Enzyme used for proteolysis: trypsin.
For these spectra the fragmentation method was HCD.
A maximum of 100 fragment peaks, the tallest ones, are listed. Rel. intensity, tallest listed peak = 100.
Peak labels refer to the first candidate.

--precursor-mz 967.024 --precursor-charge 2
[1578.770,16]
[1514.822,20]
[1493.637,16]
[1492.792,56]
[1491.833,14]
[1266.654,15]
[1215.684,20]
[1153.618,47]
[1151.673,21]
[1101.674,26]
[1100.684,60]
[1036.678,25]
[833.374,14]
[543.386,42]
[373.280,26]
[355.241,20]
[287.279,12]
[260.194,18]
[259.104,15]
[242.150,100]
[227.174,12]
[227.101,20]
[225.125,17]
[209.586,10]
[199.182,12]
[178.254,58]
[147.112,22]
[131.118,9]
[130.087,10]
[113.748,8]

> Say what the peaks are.
147.112	y1 +K
260.194	y2 +I
373.280	y3 +L
543.386	y5 +GI
1100.684	y10
1215.684	y11 +D
242.150	b2 +LQ
355.241	b3 +L
833.374	b7
130.087	y1-NH3
1036.678	y10-CH4SO
225.125	b2-NH3
199.182	internal LI-CO
227.174	internal LI

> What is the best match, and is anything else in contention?
LQLSEM(ox)DPSM(ox)LIGILIK [secure]

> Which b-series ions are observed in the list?
b2, b3 and b7.

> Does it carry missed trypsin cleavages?
None were missed.